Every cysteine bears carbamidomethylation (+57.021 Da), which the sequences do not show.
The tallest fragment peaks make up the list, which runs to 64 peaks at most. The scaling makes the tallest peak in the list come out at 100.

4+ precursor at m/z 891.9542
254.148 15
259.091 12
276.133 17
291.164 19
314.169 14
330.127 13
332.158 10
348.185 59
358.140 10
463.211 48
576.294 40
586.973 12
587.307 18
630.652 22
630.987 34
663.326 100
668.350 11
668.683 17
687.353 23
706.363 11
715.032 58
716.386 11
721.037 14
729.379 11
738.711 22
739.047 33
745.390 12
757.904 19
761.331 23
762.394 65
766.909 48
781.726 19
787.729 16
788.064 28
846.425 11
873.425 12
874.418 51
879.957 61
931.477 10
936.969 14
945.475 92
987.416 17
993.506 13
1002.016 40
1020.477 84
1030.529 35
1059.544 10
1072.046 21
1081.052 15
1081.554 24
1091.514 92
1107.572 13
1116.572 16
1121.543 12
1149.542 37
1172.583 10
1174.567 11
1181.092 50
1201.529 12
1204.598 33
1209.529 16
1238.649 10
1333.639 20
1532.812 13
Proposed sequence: TLGTKPIAHIDHFTPEMLGTAELAEEVSLDGSGK
P(correct): 0.99
Alternatives: none close
Modifications: none; Calculated mass: 3563.7818 Da; Mass error: +1.7 ppm; Bond coverage: 17 of 33; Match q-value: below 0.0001; Protein: T-complex protein 1 subunit delta (CCT4, A0A671TEU4); Protein's organism: Sparus aurata; Observed mass: 3563.788 Da
Explained peaks:
254.148 15 b3-H2O
259.091 12 internal-EE
276.133 17 none
291.164 19 y3
314.169 14 internal-AEL
330.127 13 internal-AEE
332.158 10 none
348.185 59 y4
358.140 10 internal-PEM
463.211 48 y5
576.294 40 y6
586.973 12 b16 3+
587.307 18 b16 3+ isotope
630.652 22 b17 3+
630.987 34 b17 3+ isotope
663.326 100 y7
668.350 11 b18 3+
668.683 17 b18 3+ isotope
687.353 23 b19 3+
706.363 11 none
715.032 58 none
716.386 11 b13 2+
721.037 14 b20 3+
729.379 11 none
738.711 22 none
739.047 33 none
745.390 12 none
757.904 19 b14-H2O 2+
761.331 23 none
762.394 65 y8
766.909 48 b14 2+
781.726 19 none
787.729 16 b22 3+
788.064 28 b22 3+ isotope
846.425 11 none
873.425 12 y9-H2O
874.418 51 none
879.957 61 b16 2+
931.477 10 none
936.969 14 b17-NH3 2+
945.475 92 b17 2+
987.416 17 none
993.506 13 b18-NH3 2+
1002.016 40 b18 2+
1020.477 84 y10
1030.529 35 b19 2+
1059.544 10 none
1072.046 21 b20-H2O 2+
1081.052 15 b20 2+
1081.554 24 b20 2+ isotope
1091.514 92 y11
1107.572 13 b21-H2O 2+
1116.572 16 b21 2+
1121.543 12 none
1149.542 37 none
1172.583 10 b22-NH3 2+
1174.567 11 none
1181.092 50 b22 2+
1201.529 12 none
1204.598 33 y12
1209.529 16 none
1238.649 10 none
1333.639 20 y13
1532.812 13 b14

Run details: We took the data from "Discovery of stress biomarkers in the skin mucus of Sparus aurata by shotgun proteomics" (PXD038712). The biological material was derived from Sparus aurata. Sample conditions: material: skin mucus; treatment: hypoxia. The protease here was trypsin. Recorded on Q Exactive.